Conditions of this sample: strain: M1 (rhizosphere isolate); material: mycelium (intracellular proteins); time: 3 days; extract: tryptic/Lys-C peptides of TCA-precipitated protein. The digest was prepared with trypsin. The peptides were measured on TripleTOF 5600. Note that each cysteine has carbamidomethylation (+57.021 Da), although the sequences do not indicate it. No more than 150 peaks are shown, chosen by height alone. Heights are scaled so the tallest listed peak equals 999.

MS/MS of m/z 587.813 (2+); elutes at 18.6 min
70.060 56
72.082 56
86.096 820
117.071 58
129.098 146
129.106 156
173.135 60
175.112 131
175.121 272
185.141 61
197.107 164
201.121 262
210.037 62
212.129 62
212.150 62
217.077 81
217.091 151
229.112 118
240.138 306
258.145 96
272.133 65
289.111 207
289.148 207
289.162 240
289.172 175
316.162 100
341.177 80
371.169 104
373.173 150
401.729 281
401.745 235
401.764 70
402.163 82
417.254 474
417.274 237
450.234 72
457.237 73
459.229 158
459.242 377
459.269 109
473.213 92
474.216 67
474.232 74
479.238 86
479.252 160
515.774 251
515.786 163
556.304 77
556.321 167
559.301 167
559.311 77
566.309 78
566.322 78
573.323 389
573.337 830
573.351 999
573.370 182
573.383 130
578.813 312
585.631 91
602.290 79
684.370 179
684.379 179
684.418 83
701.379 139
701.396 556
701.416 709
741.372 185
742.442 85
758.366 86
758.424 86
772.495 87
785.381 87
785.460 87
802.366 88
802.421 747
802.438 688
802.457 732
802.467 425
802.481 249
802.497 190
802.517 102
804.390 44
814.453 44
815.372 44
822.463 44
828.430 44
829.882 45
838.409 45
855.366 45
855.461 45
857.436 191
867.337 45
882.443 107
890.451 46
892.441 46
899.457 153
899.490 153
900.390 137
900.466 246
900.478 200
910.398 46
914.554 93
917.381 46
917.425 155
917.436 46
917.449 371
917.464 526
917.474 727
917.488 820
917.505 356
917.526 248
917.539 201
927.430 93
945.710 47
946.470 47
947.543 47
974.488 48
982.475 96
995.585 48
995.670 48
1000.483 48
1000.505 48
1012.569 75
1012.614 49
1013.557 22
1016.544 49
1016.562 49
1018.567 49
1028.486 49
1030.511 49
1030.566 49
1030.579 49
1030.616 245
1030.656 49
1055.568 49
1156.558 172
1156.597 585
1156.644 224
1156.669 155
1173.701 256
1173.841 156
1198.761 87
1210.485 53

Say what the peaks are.
175.121,y1 +R
289.162,y2 +N
417.254,y3 +K
573.351,y5 +GV
701.396,y6 +Q
802.457,y7 +T
401.729,y7^2
917.474,y8 +D
459.242,y8^2
1030.566,y9 +L
515.786,y9^2
559.301,y10^2 +S
258.145,b3 +GSL
373.173,b4 +D
602.290,b6 +TQ
758.366,b8 +GV
1000.505,b10 +KN
272.133,y2-NH3
556.321,y5-NH3
684.379,y6-NH3
899.457,y8-H2O
900.466,y8-NH3
450.234,y8-H2O^2
1012.569,y9-H2O
1013.557,y9-NH3
240.138,b3-H2O
578.813,prec-H2O^2
402.163,internal DTQG
72.082,Imm-V
86.096,Imm-L/I

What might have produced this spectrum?
1. GSLDTQGVKNR, near certain